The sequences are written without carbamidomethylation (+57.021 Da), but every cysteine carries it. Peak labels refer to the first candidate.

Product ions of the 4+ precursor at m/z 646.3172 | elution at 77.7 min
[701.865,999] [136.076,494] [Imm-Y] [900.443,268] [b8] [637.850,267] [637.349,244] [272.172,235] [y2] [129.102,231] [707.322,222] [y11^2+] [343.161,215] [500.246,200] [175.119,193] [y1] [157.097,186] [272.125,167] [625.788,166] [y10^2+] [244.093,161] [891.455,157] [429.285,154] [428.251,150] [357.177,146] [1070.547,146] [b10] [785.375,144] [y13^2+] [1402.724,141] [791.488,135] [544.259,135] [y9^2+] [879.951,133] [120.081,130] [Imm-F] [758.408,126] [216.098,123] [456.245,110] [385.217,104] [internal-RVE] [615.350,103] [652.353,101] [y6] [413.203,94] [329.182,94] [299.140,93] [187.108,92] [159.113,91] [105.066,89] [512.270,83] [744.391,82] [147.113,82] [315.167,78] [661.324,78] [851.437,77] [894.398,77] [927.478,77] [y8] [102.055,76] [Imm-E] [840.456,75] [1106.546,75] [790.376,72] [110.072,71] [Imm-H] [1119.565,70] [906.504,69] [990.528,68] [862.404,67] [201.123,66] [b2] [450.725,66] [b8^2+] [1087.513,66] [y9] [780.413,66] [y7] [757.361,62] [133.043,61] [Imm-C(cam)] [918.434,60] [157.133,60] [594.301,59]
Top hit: ISRVEAEDLGVYYCFQGSHVPR [99%]
Molecular formula: C114H172N32O35S
Theoretical neutral mass: 2581.2384 Da
Mass error: +0.5 ppm
Bonds covered: 12 of 21
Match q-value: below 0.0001
Species: Mus musculus

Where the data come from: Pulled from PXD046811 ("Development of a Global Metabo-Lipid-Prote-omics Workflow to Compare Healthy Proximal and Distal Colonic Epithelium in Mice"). The origin of the sample is Mus musculus. Conditions of this sample: genotype: wild type; health: healthy. enzyme=trypsin. Spectra from Q Exactive HF-X, fragmentation method HCD.